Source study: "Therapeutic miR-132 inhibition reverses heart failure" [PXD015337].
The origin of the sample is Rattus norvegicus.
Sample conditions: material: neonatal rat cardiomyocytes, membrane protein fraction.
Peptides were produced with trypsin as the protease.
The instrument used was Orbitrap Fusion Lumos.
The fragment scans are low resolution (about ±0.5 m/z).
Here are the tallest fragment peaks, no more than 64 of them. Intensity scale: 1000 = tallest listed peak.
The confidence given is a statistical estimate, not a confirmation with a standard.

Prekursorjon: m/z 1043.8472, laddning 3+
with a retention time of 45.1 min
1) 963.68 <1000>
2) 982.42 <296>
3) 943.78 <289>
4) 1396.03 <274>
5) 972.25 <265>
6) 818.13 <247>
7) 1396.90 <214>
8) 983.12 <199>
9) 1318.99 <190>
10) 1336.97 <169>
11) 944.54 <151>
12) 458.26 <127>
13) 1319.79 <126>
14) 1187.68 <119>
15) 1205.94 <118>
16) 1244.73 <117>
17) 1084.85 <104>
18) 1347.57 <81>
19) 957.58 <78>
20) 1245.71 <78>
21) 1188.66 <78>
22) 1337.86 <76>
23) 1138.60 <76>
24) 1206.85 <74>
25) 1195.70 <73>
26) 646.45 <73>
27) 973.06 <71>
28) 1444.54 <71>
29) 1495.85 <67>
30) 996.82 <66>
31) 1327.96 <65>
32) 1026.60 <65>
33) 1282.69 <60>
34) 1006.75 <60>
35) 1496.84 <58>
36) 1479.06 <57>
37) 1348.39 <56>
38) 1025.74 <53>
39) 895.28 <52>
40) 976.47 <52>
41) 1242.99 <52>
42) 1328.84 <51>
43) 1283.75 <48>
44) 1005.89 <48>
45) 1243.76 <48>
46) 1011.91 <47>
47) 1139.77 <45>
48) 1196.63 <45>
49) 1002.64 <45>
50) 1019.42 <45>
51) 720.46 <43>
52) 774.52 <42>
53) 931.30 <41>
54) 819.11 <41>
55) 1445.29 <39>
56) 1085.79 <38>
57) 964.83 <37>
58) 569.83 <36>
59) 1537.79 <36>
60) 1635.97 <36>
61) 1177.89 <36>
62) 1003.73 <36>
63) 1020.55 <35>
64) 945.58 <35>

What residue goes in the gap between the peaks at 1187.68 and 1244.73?
The spacing of 57.05 matches glycine (G), whose residue mass is 57.02.

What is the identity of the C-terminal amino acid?
Arginine, i.e. R.

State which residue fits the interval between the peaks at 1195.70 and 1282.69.
The residue mass of serine (S) is 87.03, which matches the gap of 86.99.

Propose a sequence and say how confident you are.
GGAGPPGPEGGKGPAGPPGPPGTSGPPGLQGMPGER, probability 0.99

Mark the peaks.
ion	m/z
y4	458.26
y11²⁺	569.83
y6	646.45
b9	720.46
y7	774.52
y17²⁺	818.13
y20²⁺	943.78
y21²⁺	972.25
y33³⁺	982.42
b13-NH3	1002.64
b13-NH3 iso1	1003.73
y24²⁺ or b27-H2O²⁺	1084.85
y11	1138.60
y11 iso1	1139.77
b15	1187.68
b15 iso1	1188.66
y12	1195.70
y27²⁺	1205.94
b16	1244.73
b16 iso1	1245.71
y13	1282.69
y13 iso1	1283.75
y29²⁺	1318.99
b32²⁺	1336.97
y30²⁺	1347.57
y31²⁺	1396.03
b19	1495.85
b19 iso1	1496.84
y16	1537.79